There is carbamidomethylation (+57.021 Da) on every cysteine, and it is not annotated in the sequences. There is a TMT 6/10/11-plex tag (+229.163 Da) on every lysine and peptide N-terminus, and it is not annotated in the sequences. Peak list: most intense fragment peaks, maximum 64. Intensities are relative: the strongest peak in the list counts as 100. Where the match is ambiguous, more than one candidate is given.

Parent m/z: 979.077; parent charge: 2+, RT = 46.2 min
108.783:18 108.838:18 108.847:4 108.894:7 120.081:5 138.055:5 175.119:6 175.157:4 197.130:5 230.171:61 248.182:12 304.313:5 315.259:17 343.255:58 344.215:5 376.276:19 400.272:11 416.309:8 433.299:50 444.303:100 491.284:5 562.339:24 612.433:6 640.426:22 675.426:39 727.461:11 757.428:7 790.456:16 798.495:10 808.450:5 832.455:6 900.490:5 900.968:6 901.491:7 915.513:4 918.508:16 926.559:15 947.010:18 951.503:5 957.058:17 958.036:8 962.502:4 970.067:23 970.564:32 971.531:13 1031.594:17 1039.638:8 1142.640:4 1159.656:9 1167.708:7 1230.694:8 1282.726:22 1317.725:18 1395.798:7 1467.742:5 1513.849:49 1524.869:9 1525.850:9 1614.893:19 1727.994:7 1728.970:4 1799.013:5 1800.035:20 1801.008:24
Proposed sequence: LTPVSAQLQDIEGK (0.99)
Molecular formula: C81[13C]8H151N19[15N]2O27 | Monoisotopic mass: 1956.1297 Da | Explained intensity: 72% | Bond coverage: 12 of 13 | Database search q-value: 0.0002 | Protein match: Cytochrome P450 20A1 (Cyp20a1, Q6P7D4) | Location: 339-352 | Neutral mass: 1956.139 Da
Peak assignments: y1 = 376.276; y2 = 433.299; y3 = 562.339; y4 = 675.426; y5 = 790.456; y6 = 918.508; y7 = 1031.594; y8 = 1159.656; y9 = 1230.694; y10 = 1317.725; y12 = 1513.849; y12 2+ = 757.428; y13 = 1614.893; b1 = 343.255; b2 = 444.303; b4 = 640.426; b5 = 727.461; b6 = 798.495; b7 = 926.559; b8 = 1039.638; b9 = 1167.708; b10 = 1282.726; b11 = 1395.798; y6-NH3 = 901.491; y8-NH3 = 1142.640; a1 = 315.259; a2 = 416.309; a4 = 612.433; prec-H2O 2+ = 970.067; prec-NH3 2+ = 970.564; internal PV = 197.130; intact tag = 230.171

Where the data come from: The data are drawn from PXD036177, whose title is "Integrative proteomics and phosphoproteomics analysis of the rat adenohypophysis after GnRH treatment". Species sampled: Rattus norvegicus. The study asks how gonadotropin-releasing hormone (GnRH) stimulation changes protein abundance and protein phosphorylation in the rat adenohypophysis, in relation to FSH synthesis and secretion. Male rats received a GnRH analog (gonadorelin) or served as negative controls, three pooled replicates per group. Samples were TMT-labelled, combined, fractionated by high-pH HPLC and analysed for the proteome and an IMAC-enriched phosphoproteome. Experimental condition: material: adenohypophysis; multiplexed conditions: negative control and GnRH (gonadorelin) treated. Protein digestion was performed with trypsin. Instrument = Q Exactive HF; fragmentation = HCD.